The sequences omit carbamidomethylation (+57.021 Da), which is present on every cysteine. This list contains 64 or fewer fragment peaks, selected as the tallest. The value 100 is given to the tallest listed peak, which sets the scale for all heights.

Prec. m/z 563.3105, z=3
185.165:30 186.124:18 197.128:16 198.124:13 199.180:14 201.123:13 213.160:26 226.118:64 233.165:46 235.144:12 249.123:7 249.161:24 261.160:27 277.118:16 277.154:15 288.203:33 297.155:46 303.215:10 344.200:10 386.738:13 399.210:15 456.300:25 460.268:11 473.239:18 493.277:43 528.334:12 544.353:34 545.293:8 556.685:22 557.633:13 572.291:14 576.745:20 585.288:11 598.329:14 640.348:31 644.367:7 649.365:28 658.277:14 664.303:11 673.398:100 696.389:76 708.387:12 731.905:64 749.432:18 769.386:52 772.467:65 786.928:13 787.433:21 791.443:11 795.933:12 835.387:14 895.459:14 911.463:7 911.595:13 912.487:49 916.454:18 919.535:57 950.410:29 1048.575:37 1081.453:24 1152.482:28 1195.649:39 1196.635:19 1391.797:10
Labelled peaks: 673.40 [y5], 696.39 [y11(2+)], 772.47 [y6], 226.12 [b2], 731.91 [y12(2+)], 919.54 [y7], 769.39 [b7], 297.16 [b3], 493.28 [b5], 1195.65 [y9], 1048.58 [y8], 544.35 [y4], 640.35 [b6], 787.43 [y13-18(2+) M+1], 916.45 [b8], 473.24 [int. PVFE], 197.13 [int. PV], 277.12 [int. FE], 598.33 [y9(2+)], 198.12 [a2], 557.63 [prec-17(3+)], 386.74 [y6(2+)], 786.93 [y13-18(2+)], 795.93 [y13(2+)], 460.27 [y7(2+)], 303.22 [y2], 249.12 [int. FE-28]
Call: PQAPVFEFVEQLRK (very strong, 99%)
Mods: none
Formula: C79H122N20O21
Monoisotopic mass: 1686.9093 Da
Error: +0.2 ppm
Bond coverage: 10 of 13
From protein: Fatty acid synthase (FASN, P49327)
Position in protein: 654-667
Organism: Homo sapiens
Order not fixed by the main ion series: P4-V5, Q11-L12, R13-K14

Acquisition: Sample origin: Homo sapiens. Conditions of this sample: run type: fraction series; material: cell lysate tryptic digest; method: 2D SCX-RP UHPLC-MS/MS, long gradients; fraction: SCX 100 mM salt step. Spectra were acquired by HCD fragmentation.